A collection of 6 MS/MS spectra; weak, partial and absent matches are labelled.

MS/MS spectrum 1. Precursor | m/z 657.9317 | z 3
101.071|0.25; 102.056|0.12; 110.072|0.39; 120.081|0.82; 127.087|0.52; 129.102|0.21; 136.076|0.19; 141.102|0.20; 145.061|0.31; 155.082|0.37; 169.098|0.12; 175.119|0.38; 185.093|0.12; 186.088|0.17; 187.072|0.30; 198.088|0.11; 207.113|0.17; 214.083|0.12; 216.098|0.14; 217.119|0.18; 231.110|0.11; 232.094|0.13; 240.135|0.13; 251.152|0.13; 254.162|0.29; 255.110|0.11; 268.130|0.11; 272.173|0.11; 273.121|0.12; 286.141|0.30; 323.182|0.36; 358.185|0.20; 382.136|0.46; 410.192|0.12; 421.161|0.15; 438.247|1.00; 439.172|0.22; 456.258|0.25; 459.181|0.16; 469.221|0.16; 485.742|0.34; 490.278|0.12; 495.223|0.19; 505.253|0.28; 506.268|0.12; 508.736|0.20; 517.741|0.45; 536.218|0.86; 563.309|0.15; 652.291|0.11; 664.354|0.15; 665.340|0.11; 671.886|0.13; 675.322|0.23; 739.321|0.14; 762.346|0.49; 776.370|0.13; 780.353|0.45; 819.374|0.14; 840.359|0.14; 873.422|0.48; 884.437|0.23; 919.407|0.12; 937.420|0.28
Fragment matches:
175.119	y1 +R
145.061	b2 +SG
232.094	b3 +S
358.185	y3-H3PO4
505.253	y4-H3PO4
652.291	y5-H3PO4
739.321	y6-H3PO4
840.359	y7-H3PO4
937.420	y8-H3PO4
469.221	y8-H3PO4++
517.741	y9-H3PO4++
214.083	b3-H2O
255.110	GSQ-H2O internal
268.130	PTS-H2O internal
273.121	GSQ internal
286.141	PTS internal
101.071	immonium Q
120.081	immonium F
Ranking:
- SGSQGMSFGPPTSM(ox)FNS(ph)R at M+1 [firm, 99%]

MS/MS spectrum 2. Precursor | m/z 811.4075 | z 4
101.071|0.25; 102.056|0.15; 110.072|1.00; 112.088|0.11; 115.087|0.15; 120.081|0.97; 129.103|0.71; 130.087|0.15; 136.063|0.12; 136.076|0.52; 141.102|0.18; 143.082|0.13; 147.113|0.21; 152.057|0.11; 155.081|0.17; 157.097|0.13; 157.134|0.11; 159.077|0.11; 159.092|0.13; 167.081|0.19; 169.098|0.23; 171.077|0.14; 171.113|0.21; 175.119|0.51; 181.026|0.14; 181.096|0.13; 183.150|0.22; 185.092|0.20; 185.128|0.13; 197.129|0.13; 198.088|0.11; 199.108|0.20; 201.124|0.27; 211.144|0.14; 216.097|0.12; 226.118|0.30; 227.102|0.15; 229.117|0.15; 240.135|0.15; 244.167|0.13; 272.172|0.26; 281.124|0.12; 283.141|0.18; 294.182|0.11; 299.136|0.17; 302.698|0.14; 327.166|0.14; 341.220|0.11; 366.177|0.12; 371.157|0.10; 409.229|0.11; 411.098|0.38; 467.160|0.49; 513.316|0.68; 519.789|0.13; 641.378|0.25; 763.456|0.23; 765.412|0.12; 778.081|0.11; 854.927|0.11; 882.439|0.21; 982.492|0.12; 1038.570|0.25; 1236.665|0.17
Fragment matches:
175.119	y1 +R
513.316	y5
641.378	y6 +Q
1038.570	y10
519.789	y10++
1236.665	y12 +PT
216.097	b2 +QS
198.088	b2-H2O
299.136	b3-H2O
371.157	b4-NH3
882.439	b17-NH3++
101.071	a1
102.056	immonium E
110.072	immonium H
112.088	immonium R-NH3
120.081	immonium F
Ranking:
- QSTAAAATRPTPSQHFQPEPTPSNVQPLAGR [tentative, 60%]

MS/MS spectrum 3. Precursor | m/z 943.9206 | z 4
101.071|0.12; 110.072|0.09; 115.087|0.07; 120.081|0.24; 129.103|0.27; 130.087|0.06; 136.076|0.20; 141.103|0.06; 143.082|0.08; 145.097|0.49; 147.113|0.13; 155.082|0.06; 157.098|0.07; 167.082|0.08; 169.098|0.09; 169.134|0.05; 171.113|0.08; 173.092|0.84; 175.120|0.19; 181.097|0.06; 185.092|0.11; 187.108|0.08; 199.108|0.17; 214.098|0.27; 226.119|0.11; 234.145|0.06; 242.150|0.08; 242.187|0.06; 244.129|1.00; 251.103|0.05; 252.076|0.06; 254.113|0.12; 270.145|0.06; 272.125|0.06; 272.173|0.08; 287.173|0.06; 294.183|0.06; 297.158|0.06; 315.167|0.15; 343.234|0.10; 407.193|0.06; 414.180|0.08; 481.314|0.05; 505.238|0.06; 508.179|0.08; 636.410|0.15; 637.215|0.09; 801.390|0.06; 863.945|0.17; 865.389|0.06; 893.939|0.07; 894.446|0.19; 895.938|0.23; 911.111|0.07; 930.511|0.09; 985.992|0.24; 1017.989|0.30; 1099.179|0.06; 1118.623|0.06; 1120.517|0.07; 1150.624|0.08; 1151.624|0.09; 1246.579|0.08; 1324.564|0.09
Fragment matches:
175.120	y1 +R
505.238	y4 +SNE
865.389	y7 +NVM(ox)
1017.989	y18++
173.092	b2 +TA
244.129	b3 +A
315.167	b4 +A
801.390	y7-CH4SO
985.992	y18-CH4SO++
155.082	b2-H2O
226.119	b3-H2O
297.158	b4-H2O
145.097	a2
287.173	a4
115.087	AA-CO internal
141.103	AP-CO internal
143.082	AA internal
157.098	PS-CO internal
167.082	PS-H2O internal
169.098	AP internal
185.092	PS internal
251.103	SY internal
254.113	PSS-H2O internal
272.125	PSS internal
101.071	immonium Q
110.072	immonium H
136.076	immonium Y
Ranking:
- TAAAPSSYYSAQGYHT(ph)PPRGQPSSSLYNVM(ox)SNER at M+2 [speculative, 15%]
- TAAAPSS(ph)YYSAQGYHTPPRGQPSSSLYNVM(ox)SNER at M+2 [speculative, 10%]
- TAAAPSSYYS(ph)AQGYHTPPRGQPSSSLYNVM(ox)SNER at M+2 [speculative, 10%]
- TAAAPS(ph)SYYSAQGYHTPPRGQPSSSLYNVM(ox)SNER at M+2 [speculative, 5%]
Localization is not certain.

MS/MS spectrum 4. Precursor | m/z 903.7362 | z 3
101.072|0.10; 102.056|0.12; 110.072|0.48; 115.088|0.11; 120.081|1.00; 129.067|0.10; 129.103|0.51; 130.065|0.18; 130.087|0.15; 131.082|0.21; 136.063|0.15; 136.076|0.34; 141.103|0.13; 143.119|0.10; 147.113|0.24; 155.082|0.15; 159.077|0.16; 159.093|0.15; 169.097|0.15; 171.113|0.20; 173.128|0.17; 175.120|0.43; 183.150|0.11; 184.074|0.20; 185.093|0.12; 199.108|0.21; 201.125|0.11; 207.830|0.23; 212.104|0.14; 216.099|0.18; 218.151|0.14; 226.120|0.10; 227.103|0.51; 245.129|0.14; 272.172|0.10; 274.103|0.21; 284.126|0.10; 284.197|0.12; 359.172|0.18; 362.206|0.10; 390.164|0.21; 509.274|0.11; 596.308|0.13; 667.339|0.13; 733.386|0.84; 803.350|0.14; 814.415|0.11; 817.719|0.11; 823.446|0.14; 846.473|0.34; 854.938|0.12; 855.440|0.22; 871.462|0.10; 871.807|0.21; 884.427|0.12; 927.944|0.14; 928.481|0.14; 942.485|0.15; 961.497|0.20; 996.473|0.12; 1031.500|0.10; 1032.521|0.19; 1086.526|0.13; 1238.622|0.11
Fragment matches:
175.120	y1 +R
733.386	y7
846.473	y8 +I
961.497	y9 +D
159.077	b2 +SA
245.129	y2-NH3
1238.622	y12-H3PO4
803.350	y14-H2O++
1031.500	y20-H3PO4++
131.082	a2
390.164	PEY internal
102.056	immonium E
110.072	immonium H
136.076	immonium Y
159.093	immonium W
Ranking:
- SAPEYAHSGPSTWS(ph)HADIPSLSSSR at M+2 [fair, 65%]
- SAPEYAHSGPS(ph)TWSHADIPSLSSSR at M+2 [speculative, 5%]
- SAPEYAHS(ph)GPSTWSHADIPSLSSSR at M+2 [speculative, 5%]
Localization is not certain.

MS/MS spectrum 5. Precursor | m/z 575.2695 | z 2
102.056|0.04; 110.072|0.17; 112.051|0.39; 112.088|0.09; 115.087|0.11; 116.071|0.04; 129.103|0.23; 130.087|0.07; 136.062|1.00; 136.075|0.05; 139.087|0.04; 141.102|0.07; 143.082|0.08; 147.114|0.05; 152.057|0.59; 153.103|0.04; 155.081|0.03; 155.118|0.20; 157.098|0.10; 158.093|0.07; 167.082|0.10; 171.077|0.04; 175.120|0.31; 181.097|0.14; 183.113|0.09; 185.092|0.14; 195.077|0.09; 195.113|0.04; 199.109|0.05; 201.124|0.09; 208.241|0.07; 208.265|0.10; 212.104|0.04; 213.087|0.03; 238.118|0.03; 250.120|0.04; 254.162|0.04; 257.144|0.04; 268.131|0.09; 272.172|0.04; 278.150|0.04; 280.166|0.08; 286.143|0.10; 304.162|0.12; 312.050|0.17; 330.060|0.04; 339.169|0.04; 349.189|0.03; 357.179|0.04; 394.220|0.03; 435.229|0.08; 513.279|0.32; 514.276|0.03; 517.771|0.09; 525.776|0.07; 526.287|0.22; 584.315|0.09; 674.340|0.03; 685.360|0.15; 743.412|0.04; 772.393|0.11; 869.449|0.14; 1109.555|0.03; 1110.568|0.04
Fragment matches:
175.120	y1 +R
272.172	y2 +P
513.279	y5 +PGS
257.144	y5++
584.315	y6 +A
685.360	y7 +T
772.393	y8 +S
869.449	y9 +P
435.229	y9++
158.093	y1-NH3
254.162	y2-H2O
183.113	b2-H3PO4
280.166	b3-H3PO4
526.287	precursor-H3PO4++
339.169	PGSP internal
357.179	PSTA internal
112.088	immonium R-NH3
Ranking:
- S(ph)IPSTAPGSPR [firm, 99%]

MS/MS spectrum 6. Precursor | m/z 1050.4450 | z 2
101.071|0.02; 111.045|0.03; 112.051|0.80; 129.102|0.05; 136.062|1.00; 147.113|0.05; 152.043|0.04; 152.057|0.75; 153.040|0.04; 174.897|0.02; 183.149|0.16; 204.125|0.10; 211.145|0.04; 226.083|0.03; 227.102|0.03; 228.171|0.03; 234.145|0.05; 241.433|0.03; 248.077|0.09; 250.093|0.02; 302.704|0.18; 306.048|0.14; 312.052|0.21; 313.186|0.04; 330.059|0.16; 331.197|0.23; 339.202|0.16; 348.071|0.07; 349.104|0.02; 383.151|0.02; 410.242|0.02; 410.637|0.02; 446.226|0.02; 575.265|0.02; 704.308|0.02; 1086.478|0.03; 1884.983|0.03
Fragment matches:
147.113	y1 +K
234.145	y2 +S
331.197	y3 +P
446.226	y4 +D
575.265	y5 +E
704.308	y6 +E
129.102	y1-H2O
313.186	y3-H2O
1086.478	y10-H3PO4
383.151	b4-H2O
101.071	immonium Q
Ranking:
- SSEPIQATTGQS(ph)QEEDPSK at M+1 [fair, 65%]
- SSEPIQATT(ph)GQSQEEDPSK at M+1 [speculative, 10%]
- SSEPIQAT(ph)TGQSQEEDPSK at M+1 [speculative, 5%]
- S(ph)SEPIQATTGQSQEEDPSK at M+1 [speculative, 5%]
Localization is not certain.

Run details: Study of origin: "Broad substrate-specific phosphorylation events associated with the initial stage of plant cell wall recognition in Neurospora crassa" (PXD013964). Organism: Neurospora crassa. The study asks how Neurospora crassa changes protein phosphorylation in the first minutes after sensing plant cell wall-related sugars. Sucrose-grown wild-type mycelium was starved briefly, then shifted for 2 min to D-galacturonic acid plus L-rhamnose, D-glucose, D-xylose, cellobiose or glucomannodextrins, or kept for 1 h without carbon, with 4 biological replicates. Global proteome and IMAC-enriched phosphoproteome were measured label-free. The protease used was trypsin. Instrument = Q Exactive.